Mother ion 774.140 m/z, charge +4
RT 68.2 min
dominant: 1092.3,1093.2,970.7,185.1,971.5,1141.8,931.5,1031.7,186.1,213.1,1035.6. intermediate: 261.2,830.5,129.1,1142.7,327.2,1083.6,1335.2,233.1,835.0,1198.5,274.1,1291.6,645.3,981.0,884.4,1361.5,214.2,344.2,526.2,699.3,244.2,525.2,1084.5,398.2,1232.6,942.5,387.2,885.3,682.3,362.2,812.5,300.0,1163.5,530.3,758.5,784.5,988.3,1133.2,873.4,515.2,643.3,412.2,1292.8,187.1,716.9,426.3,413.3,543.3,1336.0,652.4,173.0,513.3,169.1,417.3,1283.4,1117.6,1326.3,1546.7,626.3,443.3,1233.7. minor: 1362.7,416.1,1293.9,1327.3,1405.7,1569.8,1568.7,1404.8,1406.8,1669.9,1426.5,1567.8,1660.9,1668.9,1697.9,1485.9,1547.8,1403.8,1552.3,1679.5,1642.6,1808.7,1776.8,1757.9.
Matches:
1. VLNVSGELVNEGDVTYIKCS[-18.0106]VNGVM[+15.9949]CKPK [80%]
2. anything else [20%]
Measured neutral mass: 3092.531 Da
What each peak is: 129.1: y1-H2O, 185.1: a2, 213.1: b2, 244.2: y2, 327.2: b3, 398.2: a4, 426.3: b4, 513.3: b5, 682.3: b7-NH3, 699.3: b7, 784.5: y14++ or a8, 812.5: b8, 835.0: y15++, 884.4: y16++ or y25-H2O+++, 970.7: y18++, 1092.3: y20++, 1141.8: y21++, 1163.5: y11, 1198.5: y22++, 1291.6: y12, 1292.8: y12 iso1, 1361.5: b26++, 1404.8: y13, 1567.8: y14, 1668.9: y15

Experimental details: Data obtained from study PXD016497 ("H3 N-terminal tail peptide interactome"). Biological source: Xenopus laevis. Sample conditions: material: egg extract; extract: biotinylated H3.3 N-terminal tail peptide pull-down, streptavidin beads. Proteins were cut into peptides with trypsin. For these measurements the instrument was Orbitrap Fusion and fragmentation was done by HCD. MS2 resolution: low (0.5 m/z tolerance).